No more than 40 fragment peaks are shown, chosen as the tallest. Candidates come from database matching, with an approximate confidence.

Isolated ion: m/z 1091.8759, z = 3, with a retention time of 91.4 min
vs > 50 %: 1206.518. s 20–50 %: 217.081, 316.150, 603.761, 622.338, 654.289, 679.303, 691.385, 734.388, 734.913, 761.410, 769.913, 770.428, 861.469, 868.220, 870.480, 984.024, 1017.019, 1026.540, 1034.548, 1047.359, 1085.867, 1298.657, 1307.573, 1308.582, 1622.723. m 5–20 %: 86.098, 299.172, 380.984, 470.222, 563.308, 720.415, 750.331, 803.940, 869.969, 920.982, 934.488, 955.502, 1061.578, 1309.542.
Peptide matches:
* LSAGPHPDIPVGVNLALSEVTPTEEAPEDYR 90%
Monoisotopic mass: 3272.6201 Da
Backbone bonds with an ion: 9 of 30
Source protein: Dihydroorotate dehydrogenase (quinone) (pyrD, I3R8P0)
Location: 138-168
Observed mass: 3272.606 Da
Residues the ladder does not order: L1-L15, P22-E25, P27-R31
Explained peaks:
86.098,imm L/I
217.081,int(SE)
316.150,int(SEV)
603.761,y10++
654.289,y11++
679.303,y5+
734.388,b15++
750.331,y6+
761.410,b16-NH3++
769.913,b16++
861.469,b18-NH3++
869.969,b18++
934.488,b19++
984.024,b20++
1034.548,b21++
1085.867,p-H2O+++
1206.518,y10+
1307.573,y11+
1308.582,y11+ isotope
1622.723,y14+

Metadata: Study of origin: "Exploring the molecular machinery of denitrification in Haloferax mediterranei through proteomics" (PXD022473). The sample was sourced from Haloferax mediterranei ATCC 33500. Sample details: strain: R-4 (ATCC 33500); material: membrane fraction (detergent micelles); genotype: wild type; treatment: anaerobic with 50 mM nitrate (denitrifying); time: 6 days anaerobic incubation; medium: 20% salt water with 0.5% yeast extract; extract: Triton X-100 solubilised membrane proteins; method: reversed-phase peptide LC, positive ESI QTOF, Auto MS/MS. Digestion: trypsin. The experiment used CID for fragmentation.